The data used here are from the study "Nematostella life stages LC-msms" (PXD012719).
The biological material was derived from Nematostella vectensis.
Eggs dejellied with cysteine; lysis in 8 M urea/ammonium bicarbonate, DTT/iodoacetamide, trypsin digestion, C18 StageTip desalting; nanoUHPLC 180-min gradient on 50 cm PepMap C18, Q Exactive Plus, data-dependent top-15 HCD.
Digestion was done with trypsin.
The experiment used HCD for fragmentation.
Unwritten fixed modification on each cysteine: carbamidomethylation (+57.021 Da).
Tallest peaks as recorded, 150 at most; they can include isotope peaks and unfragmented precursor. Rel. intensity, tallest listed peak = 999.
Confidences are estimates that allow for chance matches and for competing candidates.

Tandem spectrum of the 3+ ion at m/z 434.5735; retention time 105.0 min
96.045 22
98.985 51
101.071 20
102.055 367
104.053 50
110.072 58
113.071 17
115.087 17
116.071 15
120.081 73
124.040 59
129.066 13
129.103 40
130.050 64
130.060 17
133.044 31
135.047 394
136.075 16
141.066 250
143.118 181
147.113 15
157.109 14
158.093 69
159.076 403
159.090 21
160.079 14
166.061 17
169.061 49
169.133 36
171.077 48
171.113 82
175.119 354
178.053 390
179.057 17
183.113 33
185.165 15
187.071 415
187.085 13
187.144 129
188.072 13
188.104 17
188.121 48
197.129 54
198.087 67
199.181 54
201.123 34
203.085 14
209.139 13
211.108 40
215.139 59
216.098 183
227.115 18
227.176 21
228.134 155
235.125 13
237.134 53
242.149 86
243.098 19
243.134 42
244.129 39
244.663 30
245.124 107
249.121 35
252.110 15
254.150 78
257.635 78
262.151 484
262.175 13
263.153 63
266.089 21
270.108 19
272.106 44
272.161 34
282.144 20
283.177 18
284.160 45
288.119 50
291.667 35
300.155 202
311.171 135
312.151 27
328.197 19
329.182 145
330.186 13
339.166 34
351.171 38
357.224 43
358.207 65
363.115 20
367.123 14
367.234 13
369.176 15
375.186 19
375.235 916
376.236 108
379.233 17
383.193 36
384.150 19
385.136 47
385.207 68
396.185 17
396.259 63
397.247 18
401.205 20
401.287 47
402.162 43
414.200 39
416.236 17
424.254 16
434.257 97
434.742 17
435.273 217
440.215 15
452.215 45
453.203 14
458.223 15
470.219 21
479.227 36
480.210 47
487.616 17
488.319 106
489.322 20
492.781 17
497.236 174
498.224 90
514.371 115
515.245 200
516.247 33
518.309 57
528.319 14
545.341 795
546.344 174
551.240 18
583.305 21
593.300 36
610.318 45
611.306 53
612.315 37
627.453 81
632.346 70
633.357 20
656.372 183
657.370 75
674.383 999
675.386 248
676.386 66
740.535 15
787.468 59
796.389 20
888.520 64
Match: GELNTIEGILSR
Match confidence: very strong, 99%
Other candidates: none in contention
PTMs: none
Elemental formula: C55H96N16O20
Theoretical neutral mass: 1300.6987 Da
Mass error: -0.0 ppm
Bond coverage: 10 of 11
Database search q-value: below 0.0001
Measured neutral mass: 1300.699 Da
Peak assignments: 102.055 immonium E, 143.118 internal GI-CO, 157.109 y1-H2O, 158.093 y1-NH3, 159.076 a2, 160.079 a2 isotope, 169.061 b2-H2O, 171.113 internal GI, 175.119 y1, 183.113 internal LS-H2O, 187.071 b2, 187.144 internal TI-CO, 188.104 internal NT-CO, 188.121 y3++, 197.129 internal TI-H2O, 198.087 internal NT-H2O, 199.181 internal IL-CO, 201.123 internal LS, 215.139 internal TI, 216.098 internal NT, 227.176 internal IL, 228.134 internal LN, 243.134 internal EL, 244.663 y4++, 245.124 y2-NH3, 262.151 y2, 263.153 y2 isotope, 272.161 a3, 282.144 b3-H2O, 300.155 b3, 329.182 y6-NH3++, 357.224 y3-H2O, 358.207 y3-NH3, 375.235 y3, 376.236 y3 isotope, 396.185 b4-H2O, 401.205 internal TIEG, 414.200 b4, 458.223 internal ELNT, 488.319 y4, 489.322 y4 isotope, 492.781 y9-H2O++, 497.236 b5-H2O, 498.224 b5-NH3, 515.245 b5, 516.247 b5 isotope, 528.319 y5-NH3, 545.341 y5, 546.344 y5 isotope, 610.318 b6-H2O, 611.306 b6-NH3, 612.315 b6-NH3 isotope, 656.372 y6-H2O, 657.370 y6-H2O isotope, 674.383 y6, 675.386 y6 isotope, 676.386 y6 2nd isotope, 787.468 y7, 796.389 b8-H2O, 888.520 y8
Another precursor seems to contribute: GALLLLLR/2 at m/z 434.80, with 129.066 b2, 242.149 b3, 401.287 y3, 514.371 y4, 627.453 y5, 740.535 y6